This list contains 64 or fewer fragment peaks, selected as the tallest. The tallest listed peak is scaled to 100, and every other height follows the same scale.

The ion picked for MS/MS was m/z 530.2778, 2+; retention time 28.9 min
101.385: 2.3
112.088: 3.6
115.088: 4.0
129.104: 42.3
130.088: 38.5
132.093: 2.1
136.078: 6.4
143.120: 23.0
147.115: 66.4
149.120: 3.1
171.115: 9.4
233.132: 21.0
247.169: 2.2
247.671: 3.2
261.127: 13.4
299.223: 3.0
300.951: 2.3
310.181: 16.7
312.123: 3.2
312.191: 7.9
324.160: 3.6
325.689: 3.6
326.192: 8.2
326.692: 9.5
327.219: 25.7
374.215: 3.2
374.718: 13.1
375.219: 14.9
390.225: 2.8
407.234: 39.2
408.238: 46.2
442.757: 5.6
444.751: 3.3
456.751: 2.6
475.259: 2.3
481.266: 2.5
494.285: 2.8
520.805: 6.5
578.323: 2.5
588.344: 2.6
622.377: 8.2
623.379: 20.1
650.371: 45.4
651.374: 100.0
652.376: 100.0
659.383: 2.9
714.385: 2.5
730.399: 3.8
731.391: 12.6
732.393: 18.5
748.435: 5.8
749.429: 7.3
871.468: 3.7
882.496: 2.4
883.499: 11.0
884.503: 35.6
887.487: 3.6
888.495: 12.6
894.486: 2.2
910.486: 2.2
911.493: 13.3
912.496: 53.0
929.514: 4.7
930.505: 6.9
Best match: EEAAALAEQK
Match confidence: 98%
Elemental formula: C44H74N12O18 | Intensity explained: 23% | Cleavages seen: 5 of 9 | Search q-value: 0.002 | Residues whose order the peaks leave open: E2-A4, A7-Q9
Annotated peaks:
147.115,y1 +K
475.259,y4 +AEQ
588.344,y5 +L
659.383,y6 +A
930.505,y9 +EAA
129.104,y1-H2O
130.088,y1-NH3
912.496,y9-H2O
456.751,y9-H2O++
312.123,b3-H2O

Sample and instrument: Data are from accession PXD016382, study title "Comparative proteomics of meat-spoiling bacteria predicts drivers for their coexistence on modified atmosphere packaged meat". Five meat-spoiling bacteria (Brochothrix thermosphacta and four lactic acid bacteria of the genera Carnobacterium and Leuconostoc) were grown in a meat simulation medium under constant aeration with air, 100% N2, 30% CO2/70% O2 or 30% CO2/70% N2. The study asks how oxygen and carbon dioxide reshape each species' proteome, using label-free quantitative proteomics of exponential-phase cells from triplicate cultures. Proteins were subjected to digestion with trypsin. MS2 spectra: HCD, acquired on Q Exactive HF-X.